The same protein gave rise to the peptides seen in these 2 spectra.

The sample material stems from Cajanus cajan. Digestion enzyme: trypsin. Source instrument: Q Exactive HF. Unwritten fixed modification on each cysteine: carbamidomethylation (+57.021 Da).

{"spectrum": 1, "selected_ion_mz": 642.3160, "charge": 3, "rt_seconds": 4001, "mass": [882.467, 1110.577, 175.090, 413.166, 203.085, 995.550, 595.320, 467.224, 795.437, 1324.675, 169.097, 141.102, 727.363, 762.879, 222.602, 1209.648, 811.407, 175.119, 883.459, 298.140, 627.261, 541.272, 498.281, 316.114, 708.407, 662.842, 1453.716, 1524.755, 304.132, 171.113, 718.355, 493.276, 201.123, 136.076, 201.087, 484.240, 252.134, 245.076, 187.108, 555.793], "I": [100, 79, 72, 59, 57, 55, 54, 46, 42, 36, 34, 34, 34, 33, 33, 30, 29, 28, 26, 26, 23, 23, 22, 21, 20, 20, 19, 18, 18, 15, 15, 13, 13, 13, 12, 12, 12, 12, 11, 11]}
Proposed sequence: AMTPAEDVDLSSIKYER (firm)
Ion assignments:
136.076 Imm-Y
141.102 int(PA-CO)
169.097 int(PA)
175.090 a2
175.119 y1
201.087 int(AE)
201.123 int(LS)
203.085 b2
245.076 int(ED)
298.140 int(PAE)
304.132 b3
316.114 int(AED)
413.166 int(PAED)
467.224 y3
498.281 y8++
541.272 y14+++
555.793 y9++
595.320 y4
627.261 int(PAEDVD)
662.842 y11++
708.407 y5
718.355 y12-H2O++
727.363 y12++
762.879 y13++
795.437 y6
882.467 y7
995.550 y8
1110.577 y9
1209.648 y10
1324.675 y11
1453.716 y12
1524.755 y13

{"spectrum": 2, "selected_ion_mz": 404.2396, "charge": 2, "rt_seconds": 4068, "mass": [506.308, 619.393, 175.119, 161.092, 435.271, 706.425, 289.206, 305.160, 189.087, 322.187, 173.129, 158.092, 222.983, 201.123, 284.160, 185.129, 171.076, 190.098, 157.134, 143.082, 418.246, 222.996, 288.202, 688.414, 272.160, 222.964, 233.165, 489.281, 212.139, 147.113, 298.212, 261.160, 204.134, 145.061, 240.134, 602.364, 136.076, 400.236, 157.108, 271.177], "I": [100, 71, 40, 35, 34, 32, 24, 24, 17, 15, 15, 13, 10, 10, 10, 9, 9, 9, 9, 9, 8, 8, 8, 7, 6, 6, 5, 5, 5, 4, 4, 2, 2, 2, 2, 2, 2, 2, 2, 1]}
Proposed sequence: TSLALFR (firm)
Ion assignments:
157.108 y1-H2O
157.134 int(LA-CO)
158.092 y1-NH3
161.092 a2
171.076 b2-H2O
173.129 int(SL-CO)
175.119 y1
185.129 int(LA)
189.087 b2
201.123 int(SL)
233.165 int(LF-CO)
261.160 int(LF)
272.160 int(SLA)
284.160 b3-H2O
298.212 int(LAL)
305.160 y2-NH3
322.187 y2
418.246 y3-NH3
435.271 y3
489.281 y4-NH3
506.308 y4
602.364 y5-NH3
619.393 y5
688.414 y6-H2O
706.425 y6

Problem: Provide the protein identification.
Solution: Glutamyl-tRNA(Gln) amidotransferase subunit A (KK1_029864, A0A151S121).

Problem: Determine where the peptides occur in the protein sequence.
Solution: AMTPAEDVDLSSIKYER (6-22), TSLALFR (470-476).

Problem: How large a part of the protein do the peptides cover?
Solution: 24 of 607 amino acid residues (4%).